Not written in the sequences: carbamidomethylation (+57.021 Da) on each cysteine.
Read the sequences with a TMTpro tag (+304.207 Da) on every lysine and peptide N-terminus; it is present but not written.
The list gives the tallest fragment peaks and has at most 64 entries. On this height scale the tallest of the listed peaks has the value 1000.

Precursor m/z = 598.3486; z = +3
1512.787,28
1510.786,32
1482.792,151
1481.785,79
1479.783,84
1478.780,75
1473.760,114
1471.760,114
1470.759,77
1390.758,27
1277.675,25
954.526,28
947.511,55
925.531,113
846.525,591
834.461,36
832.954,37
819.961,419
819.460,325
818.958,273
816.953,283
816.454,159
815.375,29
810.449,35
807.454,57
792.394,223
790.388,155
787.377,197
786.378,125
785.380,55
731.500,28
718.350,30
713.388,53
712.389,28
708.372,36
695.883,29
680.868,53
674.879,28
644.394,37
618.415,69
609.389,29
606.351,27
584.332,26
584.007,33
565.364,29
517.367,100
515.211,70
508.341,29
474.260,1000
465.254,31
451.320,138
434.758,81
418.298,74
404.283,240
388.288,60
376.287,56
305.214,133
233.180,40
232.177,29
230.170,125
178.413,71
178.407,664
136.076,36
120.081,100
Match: VLTIDPTEFK, carrying a sodium ion in place of a proton (+21.982 Da) at an undetermined site, good, 90%
Organism: Homo sapiens
Neutral mass: 1792.024 Da
Marked peaks: {"120.08": "immonium F", "305.21": "whole tag", "376.29": "a1", "404.28": "b1", "451.32": "y1", "465.25": "y5-H2O 2+", "474.26": "y5 2+", "517.37": "b2", "618.42": "b3", "731.50": "b4", "846.53": "b5", "947.51": "y5"}

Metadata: This sample is of Homo sapiens origin. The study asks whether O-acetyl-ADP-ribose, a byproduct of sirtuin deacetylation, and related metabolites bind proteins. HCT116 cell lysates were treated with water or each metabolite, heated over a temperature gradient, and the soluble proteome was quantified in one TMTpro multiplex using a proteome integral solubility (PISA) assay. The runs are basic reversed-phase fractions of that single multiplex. The sample: strain: HCT116; material: cell lysate; extract: soluble fraction after 48-58 °C heat gradient; multiplexed treatments: water control, O-acetyl-ADP-ribose, ADP-ribose, nicotinamide, NAD, AMP (1 mM each). Protein cleavage by trypsin. Tandem mass spectra were obtained on Orbitrap Fusion Lumos by means of HCD fragmentation.